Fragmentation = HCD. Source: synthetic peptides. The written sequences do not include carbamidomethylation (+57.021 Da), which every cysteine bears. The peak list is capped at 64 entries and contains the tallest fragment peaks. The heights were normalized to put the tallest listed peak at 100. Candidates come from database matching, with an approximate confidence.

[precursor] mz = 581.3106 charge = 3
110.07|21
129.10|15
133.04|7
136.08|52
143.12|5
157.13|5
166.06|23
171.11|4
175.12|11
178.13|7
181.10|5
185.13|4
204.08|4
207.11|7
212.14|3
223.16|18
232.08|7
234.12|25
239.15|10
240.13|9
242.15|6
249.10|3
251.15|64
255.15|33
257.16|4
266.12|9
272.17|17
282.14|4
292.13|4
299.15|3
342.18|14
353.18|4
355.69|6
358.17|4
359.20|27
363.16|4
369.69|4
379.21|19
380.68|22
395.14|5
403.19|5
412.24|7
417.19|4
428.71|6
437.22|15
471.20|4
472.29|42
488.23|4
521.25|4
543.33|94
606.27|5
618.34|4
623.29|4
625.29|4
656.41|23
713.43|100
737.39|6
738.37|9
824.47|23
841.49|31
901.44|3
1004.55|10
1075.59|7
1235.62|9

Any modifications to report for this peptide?
None.

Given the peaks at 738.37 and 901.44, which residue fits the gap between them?
The gap comes to 163.07. The residue that fits is tyrosine (Y), residue mass 163.06.

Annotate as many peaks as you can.
110.07 = immonium H; 133.04 = immonium C(cam); 136.08 = immonium Y; 143.12 = int GL-CO; 157.13 = int LA-CO; 171.11 = int GL; 175.12 = y1; 185.13 = int LA; 204.08 = int CA-CO; 223.16 = a2; 232.08 = int CA; 242.15 = int GLA; 251.15 = b2; 255.15 = y2-NH3; 257.16 = int QK; 266.12 = int HQ; 272.17 = y2; 292.13 = int YQ; 342.18 = y3-NH3; 359.20 = y3; 369.69 = b6(2+); 379.21 = b3; 395.14 = int CAY; 412.24 = y8-H2O(2+); 417.19 = int QKC; 472.29 = y4; 543.33 = y5; 656.41 = y6; 713.43 = y7; 737.39 = y13-H2O(2+); 738.37 = b6; 824.47 = y8-NH3; 841.49 = y8; 901.44 = b7; 1004.55 = y9; 1075.59 = y10; 1235.62 = y11

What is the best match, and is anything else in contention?
LHQKCAYQGLALSPR (0.99)

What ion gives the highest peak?
At m/z 713.43 the ion is y7, which denotes the last 7 residues (GLALSPR), charge 1+.

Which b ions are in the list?
b2, b3, b6 and b7.